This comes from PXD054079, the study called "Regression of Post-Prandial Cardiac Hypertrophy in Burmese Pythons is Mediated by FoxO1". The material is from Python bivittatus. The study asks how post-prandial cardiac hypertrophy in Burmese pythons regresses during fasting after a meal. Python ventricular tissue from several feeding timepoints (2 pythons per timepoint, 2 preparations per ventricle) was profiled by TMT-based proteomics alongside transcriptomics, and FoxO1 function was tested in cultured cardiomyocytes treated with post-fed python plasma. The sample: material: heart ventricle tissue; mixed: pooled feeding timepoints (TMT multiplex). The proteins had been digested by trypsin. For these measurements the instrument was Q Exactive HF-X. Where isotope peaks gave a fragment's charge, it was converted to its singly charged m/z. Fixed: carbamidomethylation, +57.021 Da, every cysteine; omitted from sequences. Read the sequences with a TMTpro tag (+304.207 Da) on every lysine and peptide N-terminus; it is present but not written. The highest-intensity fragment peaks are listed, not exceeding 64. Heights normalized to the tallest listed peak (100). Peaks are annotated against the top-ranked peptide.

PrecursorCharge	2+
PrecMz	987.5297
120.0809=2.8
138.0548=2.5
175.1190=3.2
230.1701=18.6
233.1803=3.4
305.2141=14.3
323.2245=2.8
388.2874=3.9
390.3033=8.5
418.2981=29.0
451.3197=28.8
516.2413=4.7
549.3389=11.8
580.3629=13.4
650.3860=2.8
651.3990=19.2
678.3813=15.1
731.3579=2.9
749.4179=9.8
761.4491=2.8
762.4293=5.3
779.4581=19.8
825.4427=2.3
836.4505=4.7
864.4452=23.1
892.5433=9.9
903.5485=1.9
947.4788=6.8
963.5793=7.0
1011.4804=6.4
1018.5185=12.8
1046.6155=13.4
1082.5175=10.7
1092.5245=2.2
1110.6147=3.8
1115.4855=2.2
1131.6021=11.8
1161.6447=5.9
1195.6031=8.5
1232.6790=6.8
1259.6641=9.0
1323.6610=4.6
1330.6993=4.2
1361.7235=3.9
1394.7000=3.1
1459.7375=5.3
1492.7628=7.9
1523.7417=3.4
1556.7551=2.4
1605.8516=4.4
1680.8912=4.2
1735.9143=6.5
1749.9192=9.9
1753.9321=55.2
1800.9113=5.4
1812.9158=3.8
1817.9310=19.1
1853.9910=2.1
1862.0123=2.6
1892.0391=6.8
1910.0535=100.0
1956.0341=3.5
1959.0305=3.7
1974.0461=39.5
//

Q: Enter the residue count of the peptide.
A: 12 residues.

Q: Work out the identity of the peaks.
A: 451.3197 -> y1, 580.3629 -> y2, 651.3990 -> y3, 779.4581 -> y4, 892.5433 -> y5, 963.5793 -> y6, 1110.6147 -> y7, 1556.7551 -> y11, 418.2981 -> b1, 549.3389 -> b2, 678.3813 -> b3, 749.4179 -> b4, 864.4452 -> b5, 1011.4804 -> b6, 1082.5175 -> b7, 1195.6031 -> b8, 1323.6610 -> b9, 1394.7000 -> b10, 1523.7417 -> b11, 761.4491 -> y4-H2O, 762.4293 -> y4-NH3, 1046.6155 -> y7-CH4SO, 1161.6447 -> y8-CH4SO, 1232.6790 -> y9-CH4SO, 1361.7235 -> y10-CH4SO, 1492.7628 -> y11-CH4SO, 947.4788 -> b6-CH4SO, 1018.5185 -> b7-CH4SO, 1131.6021 -> b8-CH4SO, 1259.6641 -> b9-CH4SO, 1330.6993 -> b10-CH4SO, 1459.7375 -> b11-CH4SO, 390.3033 -> a1, 650.3860 -> a3, 836.4505 -> a5, 1974.0461 -> precursor, 305.2141 -> cleaved tag

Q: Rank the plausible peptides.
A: {"LMEADM(ox)AIQAEK": "99%"}

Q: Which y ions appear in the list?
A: y1, y2, y3, y4, y5, y6, y7 and y11.

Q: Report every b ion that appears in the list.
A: b1, b2, b3, b4, b5, b6, b7, b8, b9, b10 and b11.